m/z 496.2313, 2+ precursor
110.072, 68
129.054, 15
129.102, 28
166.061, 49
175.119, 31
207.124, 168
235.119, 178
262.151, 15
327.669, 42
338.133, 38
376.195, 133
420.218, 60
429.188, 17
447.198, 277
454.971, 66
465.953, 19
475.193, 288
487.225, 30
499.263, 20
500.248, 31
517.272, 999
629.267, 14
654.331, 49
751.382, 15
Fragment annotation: 175.119 y1 +R; 262.151 y2 +S; 420.218 y4 +GT; 517.272 y5 +P; 654.331 y6 +H; 327.669 y6++; 751.382 y7 +P; 376.195 y7++; 338.133 b3 +(pyro)-QEP; 475.193 b4 +H; 629.267 b6 +PG; 499.263 y5-H2O; 500.248 y5-NH3; 447.198 a4; 487.225 parent-H2O++; 207.124 int. PH-CO; 235.119 int. PH; 110.072 imm. H
Likeliest peptide: (pyro)-QEPHPGTSR - 0.99
Mods: cyclisation to pyroglutamate on the N-terminus | Precursor error: -3.9 ppm | Protein's organism: Homo sapiens | Neutral mass: 990.448 Da | Residues the ladder does not order: Q1-E2

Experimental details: Source species: Homo sapiens. Enzyme used for proteolysis: trypsin. Precursor fragmentation: HCD.